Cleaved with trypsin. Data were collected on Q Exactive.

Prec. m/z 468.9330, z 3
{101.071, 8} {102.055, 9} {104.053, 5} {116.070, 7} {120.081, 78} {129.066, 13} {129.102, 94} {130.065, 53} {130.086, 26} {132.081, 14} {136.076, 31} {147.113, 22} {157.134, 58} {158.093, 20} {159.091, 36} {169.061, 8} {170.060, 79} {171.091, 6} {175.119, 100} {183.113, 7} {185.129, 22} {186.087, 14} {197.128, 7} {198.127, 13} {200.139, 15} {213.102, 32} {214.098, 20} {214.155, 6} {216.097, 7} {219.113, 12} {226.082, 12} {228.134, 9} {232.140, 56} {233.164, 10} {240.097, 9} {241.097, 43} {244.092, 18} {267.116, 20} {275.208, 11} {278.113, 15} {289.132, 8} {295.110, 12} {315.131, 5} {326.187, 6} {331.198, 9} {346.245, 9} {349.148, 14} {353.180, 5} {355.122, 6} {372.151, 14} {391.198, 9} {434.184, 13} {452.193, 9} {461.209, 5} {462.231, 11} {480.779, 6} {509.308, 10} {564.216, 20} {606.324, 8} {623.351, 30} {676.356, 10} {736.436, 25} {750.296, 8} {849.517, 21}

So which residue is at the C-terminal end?
It is lysine (K).

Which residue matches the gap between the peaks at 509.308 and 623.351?
The step is 114.043; asparagine (N) has residue mass 114.043 and matches it.

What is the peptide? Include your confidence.
LANEQLLNYAKK
Confidence: 99%

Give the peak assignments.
[(101.071, "immonium Q"), (102.055, "immonium E"), (129.102, "y1-H2O"), (130.086, "y1-NH3"), (136.076, "immonium Y"), (147.113, "y1"), (157.134, "a2"), (185.129, "b2"), (275.208, "y2"), (315.131, "int ANE"), (346.245, "y3"), (349.148, "int NYA"), (372.151, "int NEQ"), (391.198, "int LNY"), (462.231, "int LNYA"), (480.779, "y8-NH3^2"), (509.308, "y4"), (606.324, "y5-NH3"), (623.351, "y5"), (736.436, "y6"), (849.517, "y7")]

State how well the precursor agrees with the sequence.
The error is -0.1 ppm relative to the theoretical m/z of 468.9330.

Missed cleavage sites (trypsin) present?
1, namely after K11.